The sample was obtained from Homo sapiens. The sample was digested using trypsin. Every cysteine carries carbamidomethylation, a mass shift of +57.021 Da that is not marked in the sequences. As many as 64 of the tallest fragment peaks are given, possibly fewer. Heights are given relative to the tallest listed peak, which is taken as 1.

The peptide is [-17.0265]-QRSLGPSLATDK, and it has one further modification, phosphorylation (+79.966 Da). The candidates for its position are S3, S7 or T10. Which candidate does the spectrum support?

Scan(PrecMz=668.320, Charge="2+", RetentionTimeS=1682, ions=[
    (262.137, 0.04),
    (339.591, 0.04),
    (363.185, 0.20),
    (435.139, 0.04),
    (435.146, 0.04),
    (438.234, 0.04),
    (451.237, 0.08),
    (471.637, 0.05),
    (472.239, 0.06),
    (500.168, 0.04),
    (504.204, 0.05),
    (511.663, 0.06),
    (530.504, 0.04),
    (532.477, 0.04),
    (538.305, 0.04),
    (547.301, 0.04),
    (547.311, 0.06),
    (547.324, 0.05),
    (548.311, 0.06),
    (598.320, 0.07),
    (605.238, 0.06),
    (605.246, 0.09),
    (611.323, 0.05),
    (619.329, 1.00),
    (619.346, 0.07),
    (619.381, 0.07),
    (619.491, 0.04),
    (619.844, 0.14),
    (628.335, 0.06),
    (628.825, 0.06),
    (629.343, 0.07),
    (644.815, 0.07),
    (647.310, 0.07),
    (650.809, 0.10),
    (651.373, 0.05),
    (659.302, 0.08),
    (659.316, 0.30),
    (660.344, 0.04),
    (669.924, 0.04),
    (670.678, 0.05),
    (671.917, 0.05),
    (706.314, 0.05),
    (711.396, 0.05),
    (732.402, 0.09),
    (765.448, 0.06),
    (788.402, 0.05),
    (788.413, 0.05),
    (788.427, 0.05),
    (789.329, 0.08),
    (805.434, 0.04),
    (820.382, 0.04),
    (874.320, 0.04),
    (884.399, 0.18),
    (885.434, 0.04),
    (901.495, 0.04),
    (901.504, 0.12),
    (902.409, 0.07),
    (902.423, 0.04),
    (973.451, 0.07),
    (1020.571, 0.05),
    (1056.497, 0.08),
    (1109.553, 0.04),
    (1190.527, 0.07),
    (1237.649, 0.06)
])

The modification is placed on S3, which gives [-17.0265]-QRS[+79.9663]LGPSLATDK. A modification at S3 accounts for b(5) at 605.246, y(8) at 788.413 and y(9) at 901.495, whereas one at S7 does not. Supporting ion data: y(3) at 363.185, b(5) at 605.246 and b(7) at 789.329. Fit: S3, not T10.

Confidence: 99%
Peaks accounted for:
ion	m/z
y(2)	262.14
y(3)	363.19
b(3)	435.14
b(9)-H3PO4(2+)	438.23
y(5)	547.31
b(5)	605.25
parent-H3PO4(2+)	619.33
parent-H2O(2+)	659.32
y(8)	788.41
b(7)	789.33
b(8)-H2O	884.40
y(9)	901.50
b(8)	902.41
b(9)	973.45
b(10)-H2O	1056.50